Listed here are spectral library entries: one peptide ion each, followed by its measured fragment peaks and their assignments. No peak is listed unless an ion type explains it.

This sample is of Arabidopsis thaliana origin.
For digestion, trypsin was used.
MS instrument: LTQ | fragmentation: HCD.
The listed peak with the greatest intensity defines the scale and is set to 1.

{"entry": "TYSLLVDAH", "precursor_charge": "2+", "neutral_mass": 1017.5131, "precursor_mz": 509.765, "msms": [[110.071, 0.22, "immonium H"], [136.075, 0.46, "immonium Y"], [156.076, 0.35, "y1"], [212.102, 0.10, "y4-H2O++"], [227.114, 0.22, "y2"], [237.123, 1.00, "a2"], [265.118, 0.19, "b2"], [342.139, 0.17, "y3"], [441.207, 0.12, "y4"], [554.292, 0.13, "y5"], [754.409, 0.14, "y7"]]}
Match probability: 99%

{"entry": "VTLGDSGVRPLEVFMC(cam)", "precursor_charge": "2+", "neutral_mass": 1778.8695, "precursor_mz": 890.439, "msms": [[104.053, 0.09, "immonium M"], [120.081, 0.33, "immonium F"], [133.043, 0.10, "immonium C(cam)"], [173.128, 0.12, "a2"], [179.048, 1.00, "y1"], [183.113, 0.08, "b2-H2O"], [187.144, 0.05, "int(TL-CO)"], [201.123, 0.17, "b2"], [215.139, 0.04, "int(TL)"], [247.144, 0.05, "int(VF)"], [251.121, 0.08, "int(FM-CO)"], [279.116, 0.05, "int(FM)"], [296.196, 0.09, "b3-H2O"], [310.088, 0.61, "y2"], [457.157, 0.10, "y3"], [612.832, 0.10, "b12++"], [662.367, 0.06, "b13++"], [885.479, 0.08, "b9"], [1051.502, 0.05, "y8"], [1207.592, 0.04, "y10"], [1224.656, 0.19, "b12"], [1294.633, 0.05, "y11"], [1323.728, 0.16, "b13"], [1442.797, 0.07, "a14"], [1466.675, 0.08, "y13"], [1470.795, 0.15, "b14"], [1601.824, 0.05, "b15"]]}
Match probability: 99%

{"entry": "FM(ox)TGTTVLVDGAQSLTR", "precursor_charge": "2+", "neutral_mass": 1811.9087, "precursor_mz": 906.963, "msms": [[120.081, 0.36, "immonium F"], [175.119, 0.21, "y1"], [231.111, 0.09, "b2-CH4SO"], [249.091, 0.07, "int(M(ox)T)"], [276.166, 0.11, "y2"], [295.110, 0.64, "b2"], [332.159, 0.09, "b3-CH4SO"], [343.160, 0.07, "int(VDGA)"], [378.146, 0.09, "b3-H2O"], [396.157, 0.18, "b3"], [476.283, 0.13, "y4"], [536.216, 0.10, "b5-H2O"], [604.346, 0.09, "y5"], [637.259, 0.10, "b6-H2O"], [732.399, 0.64, "y7"], [736.328, 0.12, "b7-H2O"], [847.426, 0.71, "y8"], [946.493, 0.63, "y9"], [1059.577, 1.00, "y10"], [1158.646, 0.34, "y11"], [1259.692, 0.29, "y12"], [1360.743, 0.11, "y13"], [1417.759, 0.17, "y14"], [1518.809, 0.29, "y15"]]}
Match probability: 99%